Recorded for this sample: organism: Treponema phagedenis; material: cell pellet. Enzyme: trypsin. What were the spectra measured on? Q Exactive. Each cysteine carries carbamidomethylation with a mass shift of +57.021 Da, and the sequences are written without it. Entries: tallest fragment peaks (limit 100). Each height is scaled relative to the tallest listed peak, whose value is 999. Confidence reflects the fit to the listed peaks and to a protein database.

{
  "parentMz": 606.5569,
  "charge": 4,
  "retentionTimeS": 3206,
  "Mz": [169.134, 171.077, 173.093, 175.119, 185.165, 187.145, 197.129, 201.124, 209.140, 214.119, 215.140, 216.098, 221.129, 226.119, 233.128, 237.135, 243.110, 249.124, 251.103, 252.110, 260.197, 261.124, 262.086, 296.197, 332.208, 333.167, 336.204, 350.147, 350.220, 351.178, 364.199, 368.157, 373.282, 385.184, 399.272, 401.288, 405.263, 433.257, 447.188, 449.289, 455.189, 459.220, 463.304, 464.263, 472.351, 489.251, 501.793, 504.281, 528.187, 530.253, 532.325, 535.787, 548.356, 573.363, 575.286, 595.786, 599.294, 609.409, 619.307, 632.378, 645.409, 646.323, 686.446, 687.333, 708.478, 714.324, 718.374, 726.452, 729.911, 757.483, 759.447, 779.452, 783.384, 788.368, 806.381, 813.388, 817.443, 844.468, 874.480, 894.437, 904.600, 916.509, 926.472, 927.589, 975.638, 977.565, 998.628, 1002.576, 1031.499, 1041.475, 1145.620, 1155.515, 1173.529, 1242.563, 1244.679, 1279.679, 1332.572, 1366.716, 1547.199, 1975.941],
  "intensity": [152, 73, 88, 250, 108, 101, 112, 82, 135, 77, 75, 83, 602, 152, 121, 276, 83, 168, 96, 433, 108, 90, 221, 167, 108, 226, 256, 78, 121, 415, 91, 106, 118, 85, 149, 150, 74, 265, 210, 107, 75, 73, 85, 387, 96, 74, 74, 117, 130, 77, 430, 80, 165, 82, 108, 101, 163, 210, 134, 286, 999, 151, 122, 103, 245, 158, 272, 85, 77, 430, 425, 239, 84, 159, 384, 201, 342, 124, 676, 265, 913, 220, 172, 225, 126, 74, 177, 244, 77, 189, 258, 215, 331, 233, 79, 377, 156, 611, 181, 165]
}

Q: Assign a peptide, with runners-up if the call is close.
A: TFAKPYADYSGGYKDNPFLLR - 99%

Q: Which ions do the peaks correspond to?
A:
y1: 175.119
y3: 401.288
y4: 548.356
y5: 645.409
y6: 759.447
y7: 874.480
y8: 1002.576
y8++: 501.793
y11: 1279.679
y12: 1366.716
y17: 1975.941
b2: 249.124
b8: 894.437
a2: 221.129
int. PYAD: 447.188
Probable co-eluting peptide: TCVTLVTQVVVDKNDK, 3+, precursor 606.99. Ions: b2 262.086, y4 504.281, b5 575.286, y5 619.307, y6 718.374, y7 817.443, y8 916.509, y10 1145.620, y11 1244.679